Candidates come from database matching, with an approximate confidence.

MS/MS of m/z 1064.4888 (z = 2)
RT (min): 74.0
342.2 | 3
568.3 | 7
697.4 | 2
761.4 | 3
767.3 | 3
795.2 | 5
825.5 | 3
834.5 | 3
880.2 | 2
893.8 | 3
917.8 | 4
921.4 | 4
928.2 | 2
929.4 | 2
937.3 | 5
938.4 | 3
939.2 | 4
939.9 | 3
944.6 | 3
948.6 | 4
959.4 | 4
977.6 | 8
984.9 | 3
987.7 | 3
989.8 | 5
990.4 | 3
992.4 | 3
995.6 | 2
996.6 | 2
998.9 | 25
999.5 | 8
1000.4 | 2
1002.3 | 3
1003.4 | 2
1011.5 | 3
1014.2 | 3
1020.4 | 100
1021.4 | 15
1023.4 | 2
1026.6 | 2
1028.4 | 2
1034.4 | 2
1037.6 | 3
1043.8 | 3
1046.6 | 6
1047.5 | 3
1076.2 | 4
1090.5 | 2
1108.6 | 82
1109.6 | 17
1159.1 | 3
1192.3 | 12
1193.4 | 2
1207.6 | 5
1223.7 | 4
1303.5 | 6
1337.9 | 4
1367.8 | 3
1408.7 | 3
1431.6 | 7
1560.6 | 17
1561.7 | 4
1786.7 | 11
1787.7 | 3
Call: TMADRGEC[Carbamidomethyl]VPGEQEPEPIL [confident]
Calculated mass: 2126.9613 Da
Error: +0.8 ppm
Backbone bonds with an ion: 10 of 18
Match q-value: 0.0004
Protein match: Protein AMBP (AMBP, P02760)
Taxon: Homo sapiens
Residues the ladder does not order: T1-M2, A3-E7, G11-E12, P15-E16, P17-I18
Labelled peaks: b(9) at 1020.4; y(10) at 1108.6; b(18)^2+ at 998.9; y(10) isotope at 1109.6; b(14) at 1560.6; b(9) isotope at 1021.4; b(16) at 1786.7; y(5) at 568.3; b(13) at 1431.6; b(12) at 1303.5; y(11) at 1207.6; b(14) isotope at 1561.7; y(17)^2+ at 948.6; b(8) at 921.4; b(7) at 761.4; y(3) at 342.2; y(12) at 1367.8; y(7) at 825.5; y(9) at 1011.5; a(9) at 992.4; b(16) isotope at 1787.7; y(6) at 697.4; y(10)-18 at 1090.5

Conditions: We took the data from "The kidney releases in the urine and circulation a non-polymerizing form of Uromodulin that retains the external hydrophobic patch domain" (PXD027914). Sample from Homo sapiens. Recorded for this sample: method: Orbitrap Fusion Lumos, chymotrypsin digest, CID. Protease used: chymotrypsin. The peptide ions were fragmented by CID. Expect fragment mass errors of up to 0.5 m/z.